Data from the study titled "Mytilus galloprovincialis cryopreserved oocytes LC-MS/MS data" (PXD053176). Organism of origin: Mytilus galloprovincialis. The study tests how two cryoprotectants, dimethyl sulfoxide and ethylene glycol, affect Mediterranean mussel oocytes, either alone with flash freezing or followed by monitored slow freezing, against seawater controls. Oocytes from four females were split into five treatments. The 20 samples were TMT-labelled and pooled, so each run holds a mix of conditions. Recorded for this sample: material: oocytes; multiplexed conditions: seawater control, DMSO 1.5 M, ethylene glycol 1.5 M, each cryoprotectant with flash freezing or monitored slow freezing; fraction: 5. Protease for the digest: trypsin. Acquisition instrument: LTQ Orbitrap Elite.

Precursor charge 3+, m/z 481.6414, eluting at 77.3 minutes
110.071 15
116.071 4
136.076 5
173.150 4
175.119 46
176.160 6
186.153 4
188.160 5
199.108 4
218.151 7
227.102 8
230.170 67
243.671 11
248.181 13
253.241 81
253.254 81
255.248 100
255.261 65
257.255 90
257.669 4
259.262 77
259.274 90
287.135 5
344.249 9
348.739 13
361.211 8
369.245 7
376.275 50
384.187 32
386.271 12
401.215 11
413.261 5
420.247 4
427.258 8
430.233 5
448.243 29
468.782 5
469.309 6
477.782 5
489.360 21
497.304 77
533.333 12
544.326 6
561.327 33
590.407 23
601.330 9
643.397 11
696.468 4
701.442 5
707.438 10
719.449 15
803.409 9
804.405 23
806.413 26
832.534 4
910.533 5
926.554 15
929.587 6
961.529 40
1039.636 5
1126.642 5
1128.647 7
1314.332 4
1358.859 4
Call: [+229.1629]-RQPLETLK[+229.1629] - 99%
Matched intensity: 23% | Bonds covered: 7 of 7 | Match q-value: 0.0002 | Measured neutral mass: 1441.902 Da
Assignments: 376.275: y1+ | 489.360: y2+ | 590.407: y3+ | 719.449: y4+ | 832.534: y5+ | 929.587: y6+ | 386.271: b1+ | 257.669: b2++ | 427.258: b5++ | 477.782: b6++ | 701.442: y4-H2O+ | 1039.636: y7-H2O+ | 497.304: b2-NH3+ | 707.438: b4-NH3+ | 230.170: intact tag